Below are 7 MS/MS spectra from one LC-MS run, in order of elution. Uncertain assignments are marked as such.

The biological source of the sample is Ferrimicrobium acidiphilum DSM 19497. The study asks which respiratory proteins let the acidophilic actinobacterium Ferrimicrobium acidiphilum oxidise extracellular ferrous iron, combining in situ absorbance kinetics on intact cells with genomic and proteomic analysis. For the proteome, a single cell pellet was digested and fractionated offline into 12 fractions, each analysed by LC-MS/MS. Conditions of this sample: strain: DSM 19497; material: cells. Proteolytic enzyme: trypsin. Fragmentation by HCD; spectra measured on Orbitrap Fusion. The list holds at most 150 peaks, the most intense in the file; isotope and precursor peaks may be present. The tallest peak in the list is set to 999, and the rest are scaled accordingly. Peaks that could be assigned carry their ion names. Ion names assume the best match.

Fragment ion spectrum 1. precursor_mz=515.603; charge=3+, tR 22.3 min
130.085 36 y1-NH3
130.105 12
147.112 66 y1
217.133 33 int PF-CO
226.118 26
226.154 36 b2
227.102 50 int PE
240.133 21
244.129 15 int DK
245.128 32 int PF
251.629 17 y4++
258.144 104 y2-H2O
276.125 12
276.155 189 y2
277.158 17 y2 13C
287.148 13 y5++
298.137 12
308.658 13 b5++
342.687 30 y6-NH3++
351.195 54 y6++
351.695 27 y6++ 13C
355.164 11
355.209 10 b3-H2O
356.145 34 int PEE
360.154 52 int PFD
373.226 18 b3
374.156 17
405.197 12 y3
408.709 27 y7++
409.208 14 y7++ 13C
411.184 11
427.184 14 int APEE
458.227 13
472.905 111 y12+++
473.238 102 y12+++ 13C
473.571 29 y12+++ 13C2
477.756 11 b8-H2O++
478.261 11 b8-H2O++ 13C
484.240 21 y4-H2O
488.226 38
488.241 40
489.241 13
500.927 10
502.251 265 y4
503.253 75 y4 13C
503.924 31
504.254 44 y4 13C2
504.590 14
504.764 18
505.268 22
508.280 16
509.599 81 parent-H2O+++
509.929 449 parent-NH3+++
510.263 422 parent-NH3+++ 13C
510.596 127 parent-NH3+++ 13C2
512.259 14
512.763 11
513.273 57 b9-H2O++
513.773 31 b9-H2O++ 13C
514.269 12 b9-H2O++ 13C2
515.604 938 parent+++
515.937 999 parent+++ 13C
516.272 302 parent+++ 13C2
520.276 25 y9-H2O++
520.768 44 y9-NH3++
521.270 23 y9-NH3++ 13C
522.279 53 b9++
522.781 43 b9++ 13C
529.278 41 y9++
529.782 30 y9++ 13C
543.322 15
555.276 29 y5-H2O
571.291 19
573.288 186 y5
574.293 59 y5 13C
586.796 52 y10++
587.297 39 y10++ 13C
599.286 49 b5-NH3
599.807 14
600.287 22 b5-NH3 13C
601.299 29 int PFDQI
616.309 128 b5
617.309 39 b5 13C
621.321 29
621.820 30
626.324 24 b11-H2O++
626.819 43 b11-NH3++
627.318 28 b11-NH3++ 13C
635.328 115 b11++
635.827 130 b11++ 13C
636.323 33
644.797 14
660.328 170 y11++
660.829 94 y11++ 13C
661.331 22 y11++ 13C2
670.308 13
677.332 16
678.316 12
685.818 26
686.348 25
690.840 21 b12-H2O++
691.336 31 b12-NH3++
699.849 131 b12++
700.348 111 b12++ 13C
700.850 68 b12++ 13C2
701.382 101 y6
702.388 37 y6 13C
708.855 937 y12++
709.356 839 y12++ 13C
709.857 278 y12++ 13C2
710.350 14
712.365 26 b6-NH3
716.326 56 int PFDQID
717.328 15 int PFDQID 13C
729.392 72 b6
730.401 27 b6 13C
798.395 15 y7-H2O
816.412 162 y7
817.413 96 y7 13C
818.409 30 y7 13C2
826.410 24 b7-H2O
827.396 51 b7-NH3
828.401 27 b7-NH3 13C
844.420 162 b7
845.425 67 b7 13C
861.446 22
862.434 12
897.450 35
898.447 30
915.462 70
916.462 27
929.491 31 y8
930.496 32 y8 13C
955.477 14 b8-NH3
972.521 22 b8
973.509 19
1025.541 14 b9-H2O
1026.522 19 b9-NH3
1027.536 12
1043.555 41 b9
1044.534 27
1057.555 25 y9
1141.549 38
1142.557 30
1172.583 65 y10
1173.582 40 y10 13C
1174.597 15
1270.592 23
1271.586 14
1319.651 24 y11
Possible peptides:
1. KPFDQIDKAPEEK: very high

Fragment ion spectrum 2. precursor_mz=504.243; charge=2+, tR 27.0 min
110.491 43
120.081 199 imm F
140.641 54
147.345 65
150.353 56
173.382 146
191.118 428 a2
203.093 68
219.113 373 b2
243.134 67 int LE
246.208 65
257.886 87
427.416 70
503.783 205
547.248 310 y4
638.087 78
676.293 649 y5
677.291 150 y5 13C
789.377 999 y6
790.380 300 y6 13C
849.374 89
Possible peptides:
1. AFLEENQ(+0.98)R: low
2. AFLEEN(+0.98)QR: very low
These differ only in where the modification sits.

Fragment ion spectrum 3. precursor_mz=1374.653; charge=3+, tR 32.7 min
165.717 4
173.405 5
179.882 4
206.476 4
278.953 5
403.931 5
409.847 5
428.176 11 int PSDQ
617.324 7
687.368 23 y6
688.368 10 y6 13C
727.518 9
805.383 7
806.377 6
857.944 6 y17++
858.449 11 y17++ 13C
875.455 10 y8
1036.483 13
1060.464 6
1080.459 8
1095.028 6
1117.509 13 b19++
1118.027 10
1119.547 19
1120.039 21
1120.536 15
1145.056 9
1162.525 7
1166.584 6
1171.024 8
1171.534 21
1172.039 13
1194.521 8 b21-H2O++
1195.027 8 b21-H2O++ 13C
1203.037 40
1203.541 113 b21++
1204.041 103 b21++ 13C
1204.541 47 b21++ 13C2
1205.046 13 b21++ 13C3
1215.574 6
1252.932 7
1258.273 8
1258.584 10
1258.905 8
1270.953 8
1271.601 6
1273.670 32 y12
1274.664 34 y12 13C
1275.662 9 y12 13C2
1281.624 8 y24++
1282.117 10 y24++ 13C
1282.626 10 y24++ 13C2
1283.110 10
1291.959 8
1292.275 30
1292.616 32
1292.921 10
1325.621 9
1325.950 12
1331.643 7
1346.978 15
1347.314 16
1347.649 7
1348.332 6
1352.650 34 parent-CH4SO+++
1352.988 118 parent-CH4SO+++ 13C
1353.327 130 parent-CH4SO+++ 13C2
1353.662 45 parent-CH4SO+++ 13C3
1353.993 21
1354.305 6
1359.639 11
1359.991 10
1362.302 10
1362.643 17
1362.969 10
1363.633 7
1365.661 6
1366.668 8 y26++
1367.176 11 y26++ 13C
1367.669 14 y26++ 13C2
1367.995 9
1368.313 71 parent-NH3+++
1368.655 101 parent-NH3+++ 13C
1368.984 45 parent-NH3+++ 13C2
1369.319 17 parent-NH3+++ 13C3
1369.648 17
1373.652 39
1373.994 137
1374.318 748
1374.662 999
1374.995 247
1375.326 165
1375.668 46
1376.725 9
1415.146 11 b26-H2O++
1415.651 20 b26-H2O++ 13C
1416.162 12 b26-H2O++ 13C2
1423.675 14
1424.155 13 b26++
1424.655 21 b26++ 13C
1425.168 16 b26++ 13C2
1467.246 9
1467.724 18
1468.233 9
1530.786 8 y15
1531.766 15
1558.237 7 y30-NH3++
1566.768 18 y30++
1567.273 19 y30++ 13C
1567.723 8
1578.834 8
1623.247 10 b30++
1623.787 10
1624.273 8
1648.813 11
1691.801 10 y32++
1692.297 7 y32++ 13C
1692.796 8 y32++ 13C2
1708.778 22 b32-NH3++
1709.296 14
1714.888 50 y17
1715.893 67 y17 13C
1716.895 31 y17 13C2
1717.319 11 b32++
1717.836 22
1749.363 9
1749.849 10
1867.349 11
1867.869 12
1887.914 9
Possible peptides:
1. FVTEM(+15.99)NSYAQ(+0.98)SLGLHHTHYGDPSGVTPSTLSTPSDQLK isolated at M+2: moderate
2. FVTEM(+15.99)NSYAQSLGLHHTHYGDPSGVTPSTLSTPSDQLK isolated at M+3: very low
3. FVTEM(+15.99)N(+0.98)SYAQSLGLHHTHYGDPSGVTPSTLSTPSDQLK isolated at M+2: very low
Deamidation and a 13C precursor both add about 1 Da.

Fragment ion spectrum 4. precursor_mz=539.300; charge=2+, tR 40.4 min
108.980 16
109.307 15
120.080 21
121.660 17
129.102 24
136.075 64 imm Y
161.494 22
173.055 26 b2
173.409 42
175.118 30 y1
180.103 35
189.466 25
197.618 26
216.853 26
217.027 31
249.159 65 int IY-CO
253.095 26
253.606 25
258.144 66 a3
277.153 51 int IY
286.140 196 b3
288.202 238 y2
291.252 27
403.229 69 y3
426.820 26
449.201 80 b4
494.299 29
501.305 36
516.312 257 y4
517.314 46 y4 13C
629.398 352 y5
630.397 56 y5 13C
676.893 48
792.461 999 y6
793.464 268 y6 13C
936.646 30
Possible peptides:
1. N(+0.98)GIYLLDLR: very high

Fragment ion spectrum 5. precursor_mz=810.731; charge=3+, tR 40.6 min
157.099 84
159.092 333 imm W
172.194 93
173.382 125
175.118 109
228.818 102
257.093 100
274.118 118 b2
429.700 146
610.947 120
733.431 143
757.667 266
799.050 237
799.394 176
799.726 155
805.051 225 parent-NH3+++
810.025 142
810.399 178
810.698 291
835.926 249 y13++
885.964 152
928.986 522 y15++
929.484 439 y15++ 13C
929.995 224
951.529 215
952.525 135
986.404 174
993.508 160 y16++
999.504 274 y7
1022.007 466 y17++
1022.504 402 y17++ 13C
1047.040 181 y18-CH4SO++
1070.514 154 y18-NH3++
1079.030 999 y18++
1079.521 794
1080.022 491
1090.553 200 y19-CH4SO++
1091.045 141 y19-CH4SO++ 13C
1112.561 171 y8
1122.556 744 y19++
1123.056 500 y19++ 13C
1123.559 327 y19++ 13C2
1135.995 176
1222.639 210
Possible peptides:
1. WSNGESVTSRDVIFW(+31.99)M(+15.99)NLLK: very low

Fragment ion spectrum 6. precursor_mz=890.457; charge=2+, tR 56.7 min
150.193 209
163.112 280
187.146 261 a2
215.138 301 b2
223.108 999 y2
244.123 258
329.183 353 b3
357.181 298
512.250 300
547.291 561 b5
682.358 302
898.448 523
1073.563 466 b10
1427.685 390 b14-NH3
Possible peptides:
1. TLNAFLGGLWQDGALFG: high

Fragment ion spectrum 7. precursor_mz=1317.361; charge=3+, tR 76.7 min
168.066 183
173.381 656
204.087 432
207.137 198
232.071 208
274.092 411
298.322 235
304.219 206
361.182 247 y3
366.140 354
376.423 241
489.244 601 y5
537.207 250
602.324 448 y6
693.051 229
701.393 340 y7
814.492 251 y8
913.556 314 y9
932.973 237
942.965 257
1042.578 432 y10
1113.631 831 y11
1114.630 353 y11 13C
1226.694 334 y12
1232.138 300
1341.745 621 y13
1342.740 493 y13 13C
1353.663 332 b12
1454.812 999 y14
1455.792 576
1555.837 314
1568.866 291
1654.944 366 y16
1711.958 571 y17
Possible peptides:
1. VTIDDKGSIFNYDLTEALELGSLLDIAEVLVLGADAR isolated at M+1: high